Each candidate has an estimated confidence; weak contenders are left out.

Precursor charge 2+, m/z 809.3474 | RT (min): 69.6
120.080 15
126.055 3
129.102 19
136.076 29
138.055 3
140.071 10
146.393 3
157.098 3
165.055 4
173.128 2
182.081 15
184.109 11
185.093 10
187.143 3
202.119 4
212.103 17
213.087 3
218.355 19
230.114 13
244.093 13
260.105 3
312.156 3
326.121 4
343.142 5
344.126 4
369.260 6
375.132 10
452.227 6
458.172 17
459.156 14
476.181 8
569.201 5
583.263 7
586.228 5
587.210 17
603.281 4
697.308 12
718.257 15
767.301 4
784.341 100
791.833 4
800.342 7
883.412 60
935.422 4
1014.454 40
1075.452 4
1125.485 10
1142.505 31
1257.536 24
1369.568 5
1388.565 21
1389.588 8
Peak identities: y6+ at 784.341; y7+ at 883.412; y8+ at 1014.454; y9+ at 1142.505; Y immonium at 136.076; y10+ at 1257.536; y11+ at 1388.565; b5-NH3+ at 587.210; b2-H2O+ at 212.103; b4-H2O+ at 458.172; y1+ at 182.081; b6-NH3+ at 718.257; b4-NH3+ at 459.156; int DQ at 244.093; b2+ at 230.114; y5+ at 697.308; int MDQ at 375.132; y9-NH3+ at 1125.485; b4+ at 476.181; prec-H2O++ at 800.342; y4+ at 583.263; y3+ at 452.227; b5-H2O+ at 586.228; b3-H2O+ at 343.142; a2+ at 202.119; b3-NH3+ at 344.126; y6-NH3+ at 767.301; int QM at 260.105; b2-NH3+ at 213.087
ID: QTMDQMVSNMRNY (near certain, 99%)
Monoisotopic mass: 1616.6745 Da; Precursor error: +3.5 ppm; Protein: Myeloid leukemia factor 1 (MLF1, P58340); Species: Homo sapiens

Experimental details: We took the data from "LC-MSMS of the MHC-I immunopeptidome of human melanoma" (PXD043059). In terms of species, the sample is from Homo sapiens. Experimental condition: extract: MHC class I immunoprecipitated peptides. The peptides were measured without protease digestion. What were the spectra measured on? orbitrap.